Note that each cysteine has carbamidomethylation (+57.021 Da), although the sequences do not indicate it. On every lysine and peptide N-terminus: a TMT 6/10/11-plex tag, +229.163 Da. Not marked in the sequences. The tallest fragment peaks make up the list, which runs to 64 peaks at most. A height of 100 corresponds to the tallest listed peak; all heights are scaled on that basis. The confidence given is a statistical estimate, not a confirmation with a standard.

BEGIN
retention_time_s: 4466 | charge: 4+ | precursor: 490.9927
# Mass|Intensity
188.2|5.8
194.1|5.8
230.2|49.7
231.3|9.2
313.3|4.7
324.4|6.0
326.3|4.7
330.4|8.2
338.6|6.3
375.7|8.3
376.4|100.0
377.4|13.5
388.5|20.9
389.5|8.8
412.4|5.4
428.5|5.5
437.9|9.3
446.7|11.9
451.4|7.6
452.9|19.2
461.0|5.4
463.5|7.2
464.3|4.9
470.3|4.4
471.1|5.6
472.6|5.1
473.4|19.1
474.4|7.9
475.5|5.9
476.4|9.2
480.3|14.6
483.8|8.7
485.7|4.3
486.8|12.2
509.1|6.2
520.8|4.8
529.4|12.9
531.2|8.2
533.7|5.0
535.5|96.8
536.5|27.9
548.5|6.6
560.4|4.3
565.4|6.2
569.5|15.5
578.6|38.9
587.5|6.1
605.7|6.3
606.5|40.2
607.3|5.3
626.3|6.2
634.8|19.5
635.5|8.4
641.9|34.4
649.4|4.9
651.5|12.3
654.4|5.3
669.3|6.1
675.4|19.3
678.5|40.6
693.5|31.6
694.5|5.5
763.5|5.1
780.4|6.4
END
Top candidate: GTFASLSELHCDK + a calcium ion in place of two protons (+37.947 Da) (site open) (90%)
Observed mass: 1959.942 Da
Peak labels: y1+ +K (376.4), y3+ +CD (651.5), y5++ +LH (451.4), y7++ +SE[Cation:Ca] (578.6), y8++ +L (634.8), y9++ +S (678.5), y9+++ (452.9), y10+++ +A (476.4), b2+ +GT (388.5), b3+ +F (535.5), b4+ +A (606.5), b5+ +S (693.5), b8++ +LSE[Cation:Ca] (531.2), b9++ +L (587.5), y2-H2O+ (473.4), y7-H2O++ (569.5), b5-H2O+ (675.4), precursor-H2O++++ (486.8), y1+ M+1 (377.4), b3+ M+1 (536.5), b4+ M+1 (607.3), b5+ M+1 (694.5)

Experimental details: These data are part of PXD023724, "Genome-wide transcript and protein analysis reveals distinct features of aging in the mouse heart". Sample organism: Mus musculus. Sample details: strain: Diversity Outbred; material: heart; mixed in run: 10 mice of ages 6, 12 and 18 months, both sexes. Proteolytic enzyme: trypsin. Data were collected with CID fragmentation on Orbitrap Fusion. Low-resolution MS/MS; allow 0.5 m/z on fragment masses.